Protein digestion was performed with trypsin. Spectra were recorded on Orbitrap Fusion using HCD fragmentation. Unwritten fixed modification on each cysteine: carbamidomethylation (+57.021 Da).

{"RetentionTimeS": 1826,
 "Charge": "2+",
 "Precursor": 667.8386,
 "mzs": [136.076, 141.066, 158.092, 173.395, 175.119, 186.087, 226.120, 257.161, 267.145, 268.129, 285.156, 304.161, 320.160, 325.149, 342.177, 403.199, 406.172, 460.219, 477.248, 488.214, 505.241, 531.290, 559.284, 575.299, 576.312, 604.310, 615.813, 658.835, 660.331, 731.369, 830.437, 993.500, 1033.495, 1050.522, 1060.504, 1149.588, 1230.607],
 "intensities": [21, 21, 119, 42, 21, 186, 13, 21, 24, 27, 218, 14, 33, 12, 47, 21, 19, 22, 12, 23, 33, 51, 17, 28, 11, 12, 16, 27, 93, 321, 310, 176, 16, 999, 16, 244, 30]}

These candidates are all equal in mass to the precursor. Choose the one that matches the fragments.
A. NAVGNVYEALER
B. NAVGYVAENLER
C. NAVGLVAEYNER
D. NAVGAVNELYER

Result: B, NAVGYVAENLER. Matched b and y ion counts: 9 for A, 15 for B, 9 for C and 9 for D.

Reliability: 0.99
Fragment ions: 136.076 = Y immonium, 158.092 = a2+, 175.119 = y1+, 186.087 = b2+, 257.161 = a3+, 267.145 = b3-H2O+, 268.129 = b3-NH3+, 285.156 = b3+, 304.161 = y2+, 320.160 = internal-VGY, 325.149 = b4-NH3+, 342.177 = b4+, 477.248 = a5+, 488.214 = b5-NH3+, 505.241 = b5+, 531.290 = y4+, 575.299 = y10++, 576.312 = a6+, 604.310 = b6+, 658.835 = prec-H2O++, 660.331 = y5+, 731.369 = y6+, 830.437 = y7+, 993.500 = y8+, 1033.495 = y9-NH3+, 1050.522 = y9+, 1149.588 = y10+